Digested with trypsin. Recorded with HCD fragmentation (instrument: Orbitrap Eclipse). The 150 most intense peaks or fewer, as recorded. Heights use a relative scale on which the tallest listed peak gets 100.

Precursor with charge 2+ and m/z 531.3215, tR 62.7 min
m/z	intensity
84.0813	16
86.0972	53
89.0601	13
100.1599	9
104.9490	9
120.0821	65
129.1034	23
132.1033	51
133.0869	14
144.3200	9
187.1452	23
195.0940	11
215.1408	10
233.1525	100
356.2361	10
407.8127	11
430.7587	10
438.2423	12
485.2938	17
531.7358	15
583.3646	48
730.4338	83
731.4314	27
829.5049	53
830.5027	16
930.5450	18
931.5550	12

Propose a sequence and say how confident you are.
* KGVAINFVTL (99%)

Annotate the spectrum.
  84.08 imm K-NH3
  86.10 imm L/I
  120.08 imm F
  132.10 y1
  215.14 y2-H2O
  233.15 y2
  356.24 b4
  583.36 b6
  730.43 b7
  731.43 b7+i
  829.50 b8
  830.50 b8+i
  930.55 b9
  931.56 b9+i

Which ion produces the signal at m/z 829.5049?
Identity of m/z 829.5049: b8 - the first 8 residues (KGVAINFV), charge 1+.

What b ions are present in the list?
b4, b6, b7, b8 and b9.

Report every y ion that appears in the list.
y1 and y2.